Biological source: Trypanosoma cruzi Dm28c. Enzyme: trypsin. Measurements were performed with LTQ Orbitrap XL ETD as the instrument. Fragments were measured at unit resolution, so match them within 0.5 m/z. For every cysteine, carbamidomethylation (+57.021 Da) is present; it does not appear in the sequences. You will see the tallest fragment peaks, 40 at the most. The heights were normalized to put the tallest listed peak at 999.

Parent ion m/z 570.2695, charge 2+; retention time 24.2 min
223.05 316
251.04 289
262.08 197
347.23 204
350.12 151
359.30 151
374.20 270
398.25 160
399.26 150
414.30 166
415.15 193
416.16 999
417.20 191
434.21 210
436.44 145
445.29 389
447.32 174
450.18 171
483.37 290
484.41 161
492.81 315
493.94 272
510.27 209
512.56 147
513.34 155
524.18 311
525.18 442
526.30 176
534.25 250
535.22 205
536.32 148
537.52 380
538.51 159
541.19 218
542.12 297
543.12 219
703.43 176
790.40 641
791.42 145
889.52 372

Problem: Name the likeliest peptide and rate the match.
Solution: SYVSEEAAQR (confidence 99%)

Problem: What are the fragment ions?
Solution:
- 223.05: a2
- 251.04: b2
- 350.12: b3
- 374.20: y3
- 445.29: y4
- 703.43: y6
- 790.40: y7
- 791.42: y7 isotope
- 889.52: y8

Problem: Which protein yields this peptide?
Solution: Cysteine dioxygenase (TCDM_01935, V5BT74), residues 34 to 43.

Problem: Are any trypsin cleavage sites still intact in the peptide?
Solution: None present.

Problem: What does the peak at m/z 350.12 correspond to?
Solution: That's b3 at m/z 350.12, in other words the first 3 residues (SYV), charge 1+.

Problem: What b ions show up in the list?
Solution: b2 and b3.